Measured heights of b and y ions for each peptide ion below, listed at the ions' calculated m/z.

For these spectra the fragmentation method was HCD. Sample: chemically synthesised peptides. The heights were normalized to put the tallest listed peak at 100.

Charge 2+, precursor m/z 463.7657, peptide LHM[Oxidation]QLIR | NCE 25
<peaks>
* 175.119 <9%> "y1"
* 251.150 <52%> "b2"
* 288.203 <4%> "y2"
* 398.186 <4%> "b3"
* 401.287 <2%> "y3"
* 407.224 <100%> "y6++"
* 526.244 <2%> "b4"
* 529.346 <11%> "y4"
* 639.328 <4%> "b5"
* 676.381 <62%> "y5"
* 752.412 <5%> "b6"
* 813.440 <3%> "y6"
</peaks>

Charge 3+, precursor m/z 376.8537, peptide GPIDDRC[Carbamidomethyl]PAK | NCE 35
<peaks>
* 147.113 <61%> "y1"
* 155.081 <63%> "b2"
* 218.150 <10%> "y2"
* 268.166 <3%> "b3"
* 315.203 <17%> "y3"
* 316.171 <20%> "y5++"
* 373.684 <91%> "y6++"
* 383.193 <2%> "b4"
* 431.198 <75%> "y7++"
* 475.233 <5%> "y4"
* 487.740 <100%> "y8++"
* 536.266 <6%> "y9++"
* 631.334 <10%> "y5"
* 746.361 <17%> "y6"
* 814.351 <2%> "b7"
* 861.388 <41%> "y7"
* 974.472 <2%> "y8"
</peaks>

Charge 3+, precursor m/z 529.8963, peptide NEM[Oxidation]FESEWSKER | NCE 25
<peaks>
* 175.119 <4%> "y1"
* 244.093 <20%> "b2"
* 260.148 <2%> "y4++"
* 304.162 <3%> "y2"
* 353.188 <8%> "y5++"
* 391.128 <10%> "b3"
* 417.709 <2%> "y6++"
* 432.257 <3%> "y3"
* 461.225 <21%> "y7++"
* 519.289 <9%> "y4"
* 525.746 <28%> "y8++"
* 538.197 <2%> "b4"
* 599.280 <84%> "y9++"
* 667.239 <2%> "b5"
* 672.798 <100%> "y10++"
* 705.368 <6%> "y5"
* 737.319 <13%> "y11++"
* 754.271 <1%> "b6"
* 834.410 <1%> "y6"
* 883.314 <1%> "b7"
* 921.442 <6%> "y7"
* 1050.485 <3%> "y8"
* 1197.553 <1%> "y9"
</peaks>

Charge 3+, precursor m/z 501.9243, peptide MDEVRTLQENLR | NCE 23
<peaks>
* 175.119 <1%> "y1"
* 247.075 <12%> "b2"
* 288.203 <1%> "y2"
* 316.147 <1%> "b5++"
* 330.177 <1%> "y5++"
* 366.671 <1%> "b6++"
* 376.117 <3%> "b3"
* 386.719 <1%> "y6++"
* 402.246 <2%> "y3"
* 423.213 <2%> "b7++"
* 475.186 <1%> "b4"
* 487.242 <2%> "b8++"
* 515.294 <7%> "y8++"
* 531.289 <5%> "y4"
* 551.763 <1%> "b9++"
* 564.828 <14%> "y9++"
* 608.785 <1%> "b10++"
* 629.349 <51%> "y10++"
* 631.287 <1%> "b5"
* 659.347 <6%> "y5"
* 665.327 <1%> "b11++"
* 686.863 <100%> "y11++"
* 732.334 <1%> "b6"
* 772.431 <1%> "y6"
* 845.419 <1%> "b7"
* 873.479 <1%> "y7"
* 973.477 <1%> "b8"
</peaks>

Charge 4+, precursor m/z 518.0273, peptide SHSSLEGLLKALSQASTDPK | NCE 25
<peaks>
* 147.113 <5%> "y1"
* 225.098 <7%> "b2"
* 244.166 <100%> "y2"
* 274.140 <7%> "y5++"
* 309.658 <7%> "y6++"
* 321.148 <8%> "b6++"
* 349.659 <4%> "b7++"
* 359.193 <3%> "y3"
* 373.688 <5%> "y7++"
* 399.162 <5%> "b4"
* 406.201 <9%> "b8++"
* 417.204 <5%> "y8++"
* 441.914 <6%> "b13+++"
* 460.240 <15%> "y4"
* 462.743 <5%> "b9++"
* 484.600 <2%> "b14+++"
* 508.279 <7%> "b15+++"
* 512.246 <19%> "b5"
* 526.790 <3%> "b10++"
* 537.290 <6%> "b16+++"
* 547.272 <79%> "y5"
* 562.309 <21%> "b11++"
* 573.312 <5%> "y11++"
* 609.315 <3%> "b18+++"
* 618.309 <68%> "y6"
* 618.851 <36%> "b12++"
* 629.854 <18%> "y12++"
* 641.289 <11%> "b6"
* 662.367 <34%> "b13++"
* 698.310 <22%> "b7"
* 714.906 <16%> "y14++"
* 726.396 <43%> "b14++"
* 746.368 <4%> "y7"
* 761.915 <12%> "b15++"
* 779.428 <3%> "y15++"
* 811.394 <13%> "b8"
* 924.479 <11%> "b9"
</peaks>